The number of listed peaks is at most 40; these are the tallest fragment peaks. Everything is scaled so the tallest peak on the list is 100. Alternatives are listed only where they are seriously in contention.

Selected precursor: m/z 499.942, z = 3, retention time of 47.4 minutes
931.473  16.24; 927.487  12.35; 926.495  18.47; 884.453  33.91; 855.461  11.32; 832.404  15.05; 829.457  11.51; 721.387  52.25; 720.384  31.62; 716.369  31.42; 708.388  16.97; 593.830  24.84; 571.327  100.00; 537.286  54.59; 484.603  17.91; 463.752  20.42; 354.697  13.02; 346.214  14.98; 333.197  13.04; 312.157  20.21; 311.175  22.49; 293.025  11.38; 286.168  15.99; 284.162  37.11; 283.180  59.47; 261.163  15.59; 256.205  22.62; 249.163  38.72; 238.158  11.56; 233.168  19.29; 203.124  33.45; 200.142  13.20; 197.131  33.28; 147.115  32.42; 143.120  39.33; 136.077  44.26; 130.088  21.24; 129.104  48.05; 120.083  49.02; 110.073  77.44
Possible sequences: {"N(-17.03)TIIFAFHPQAQK": 0.70}
Observed mass: 1496.804 Da
Peak assignments:
immonium H	110.073
immonium F	120.083
y1-H2O	129.104
y1-NH3	130.088
y1	147.115
IF-CO internal	233.168
IF internal	261.163
a3	284.162
y5++	286.168
b3	312.157
y3	346.214
y6++	354.697
y8++	463.752
y9++	537.286
y5	571.327
y10++	593.830
y6	708.388
y7	855.461
y8	926.495
b8	927.487

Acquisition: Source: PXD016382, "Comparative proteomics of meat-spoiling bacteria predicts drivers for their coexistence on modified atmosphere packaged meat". Digested with trypsin. The instrument was Q Exactive HF-X, and the fragmentation method was HCD.